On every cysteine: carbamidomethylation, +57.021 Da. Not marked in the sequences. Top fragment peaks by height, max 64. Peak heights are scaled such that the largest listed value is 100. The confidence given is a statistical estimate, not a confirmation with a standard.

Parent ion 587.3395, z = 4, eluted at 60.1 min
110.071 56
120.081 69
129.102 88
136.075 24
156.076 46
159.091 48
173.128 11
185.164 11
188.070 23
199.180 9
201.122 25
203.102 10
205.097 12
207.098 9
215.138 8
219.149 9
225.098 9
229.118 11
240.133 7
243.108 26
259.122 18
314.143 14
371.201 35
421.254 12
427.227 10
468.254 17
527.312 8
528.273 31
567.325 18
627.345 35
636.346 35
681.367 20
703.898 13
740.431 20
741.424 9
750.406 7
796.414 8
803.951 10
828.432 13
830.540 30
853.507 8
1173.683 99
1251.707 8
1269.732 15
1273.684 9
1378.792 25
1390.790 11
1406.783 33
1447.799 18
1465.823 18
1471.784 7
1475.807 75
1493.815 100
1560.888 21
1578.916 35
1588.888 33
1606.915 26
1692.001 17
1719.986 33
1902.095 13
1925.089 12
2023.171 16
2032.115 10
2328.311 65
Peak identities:
Imm-H	110.071
b2-NH3++	120.081
y1+	156.076
internal LS-CO	173.128
internal LS	201.122
internal TL	215.138
y2-H2O+	225.098
y2+	243.108
y3+	314.143
b3+	371.201
y4+	427.227
b4+	468.254
y5+	528.273
b5+	567.325
y6+	627.345
b6+	681.367
b12++	703.898
y7+	740.431
b14++	803.951
b7+	828.432
y8+	853.507
b11-H2O+	1251.707
b11+	1269.732
a12+	1378.792
y13+	1390.790
b12+	1406.783
a13+	1465.823
b13-H2O+	1475.807
b13+	1493.815
b14-H2O+	1588.888
b14+	1606.915
b15+	1719.986
b17-H2O+	1902.095
Candidates:
1) RVDPVNFKLLSHSLLVTLASH	high, 99%
Calculated mass: 2345.3219 Da
Error: +3.0 ppm
Cleavages seen: 16 of 20
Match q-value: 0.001
Protein match: Hemoglobin subunit alpha (HBA, P01966)
Residues: 93-113
Organism: Bos taurus
Observed mass: 2345.329 Da
Stretches of unproven order: R1-D3, L9-S11

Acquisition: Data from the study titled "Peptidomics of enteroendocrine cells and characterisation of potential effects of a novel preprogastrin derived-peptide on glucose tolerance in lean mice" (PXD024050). Source species: Mus musculus. The peptides under study were measured in the absence of a protease digestion step. The spectra were recorded on Q Exactive.